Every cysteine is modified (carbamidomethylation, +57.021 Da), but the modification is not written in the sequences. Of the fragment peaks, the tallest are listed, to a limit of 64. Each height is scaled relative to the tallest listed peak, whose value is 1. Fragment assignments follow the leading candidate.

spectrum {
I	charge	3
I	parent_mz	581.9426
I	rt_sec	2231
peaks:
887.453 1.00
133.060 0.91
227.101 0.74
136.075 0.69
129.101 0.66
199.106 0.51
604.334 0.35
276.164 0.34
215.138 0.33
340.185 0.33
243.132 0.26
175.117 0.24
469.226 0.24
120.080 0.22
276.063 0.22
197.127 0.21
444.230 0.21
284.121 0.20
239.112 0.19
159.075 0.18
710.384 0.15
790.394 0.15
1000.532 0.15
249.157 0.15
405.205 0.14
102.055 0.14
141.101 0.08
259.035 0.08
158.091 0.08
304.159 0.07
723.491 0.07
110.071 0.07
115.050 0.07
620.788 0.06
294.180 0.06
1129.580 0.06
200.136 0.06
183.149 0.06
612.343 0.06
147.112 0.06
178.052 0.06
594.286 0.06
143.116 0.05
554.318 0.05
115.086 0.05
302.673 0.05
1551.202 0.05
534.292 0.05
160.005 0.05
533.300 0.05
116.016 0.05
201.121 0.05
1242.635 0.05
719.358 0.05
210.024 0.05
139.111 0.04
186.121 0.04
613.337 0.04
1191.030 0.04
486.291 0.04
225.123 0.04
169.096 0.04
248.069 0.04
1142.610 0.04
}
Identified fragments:
y(8) 887.45
y(5) 604.33
y(2) 276.16
PEL internal 340.19
y(1) 175.12
PELE internal 469.23
b(2) 276.06
y(8)²⁺ 444.23
PAD internal 284.12
y(7) 790.39
y(9) 1000.53
y(3) 405.21
E immonium 102.06
y(1)-NH3 158.09
y(10) 1129.58
y(5)²⁺ 302.67
y(4) 533.30
y(6) 719.36
a(2) 248.07
Interpretation: DCPELELPADAKETR [almost certain]
Mods: only the fixed ones; Elemental formula: C72H118N20O28S; Monoisotopic mass: 1742.8145 Da; Bonds covered: 11 of 14; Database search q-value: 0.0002; From protein: Ribosomal silencing factor RsfS (rsfS, Q9RDK9); Taxon: Streptomyces coelicolor; Residues whose order the peaks leave open: D1-C2, P3-L5

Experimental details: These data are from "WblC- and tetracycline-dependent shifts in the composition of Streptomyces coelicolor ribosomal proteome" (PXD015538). organism=Streptomyces coelicolor A3(2). The proteins were cleaved with trypsin. Acquired on Q Exactive with HCD.